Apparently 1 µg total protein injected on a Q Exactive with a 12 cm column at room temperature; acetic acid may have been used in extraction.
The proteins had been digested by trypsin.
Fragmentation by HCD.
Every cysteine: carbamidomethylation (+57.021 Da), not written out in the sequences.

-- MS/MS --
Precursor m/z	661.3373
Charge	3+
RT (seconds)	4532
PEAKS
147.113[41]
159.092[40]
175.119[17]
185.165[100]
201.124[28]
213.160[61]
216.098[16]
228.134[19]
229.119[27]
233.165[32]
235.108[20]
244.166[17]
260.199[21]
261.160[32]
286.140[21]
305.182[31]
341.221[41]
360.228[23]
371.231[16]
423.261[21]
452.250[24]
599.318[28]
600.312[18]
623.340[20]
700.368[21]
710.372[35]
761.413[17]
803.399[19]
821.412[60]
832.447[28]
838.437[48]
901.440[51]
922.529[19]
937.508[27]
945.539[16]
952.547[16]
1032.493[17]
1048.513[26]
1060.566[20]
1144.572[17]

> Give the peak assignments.
185.165 -> a2+; 213.160 -> b2+; 821.412 -> b8+; 901.440 -> y8+; 147.113 -> y1+; 261.160 -> int. LF; 233.165 -> int. LF-CO; 305.182 -> y3+; 599.318 -> y5+; 201.124 -> y2-NH3+; 1048.513 -> y9+; 452.250 -> y4+; 360.228 -> b3+; 700.368 -> y6+; 235.108 -> int. FS; 803.399 -> b8-H2O+; 1144.572 -> y10-NH3+; 216.098 -> int. NT

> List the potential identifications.
IVFTGSSELFSNTFFSAK (confidence 0.99)

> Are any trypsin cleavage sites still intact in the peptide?
Zero.

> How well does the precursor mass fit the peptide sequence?
Calculation gives m/z 661.3350, hence an error of +3.4 ppm.

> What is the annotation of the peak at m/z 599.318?
The peak at m/z 599.318 belongs to y5+, i.e. the last 5 residues (FFSAK), charge 1+.

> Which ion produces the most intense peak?
Peak m/z 185.165 -> a2+: the first 2 residues (IV), charge 1+, minus CO.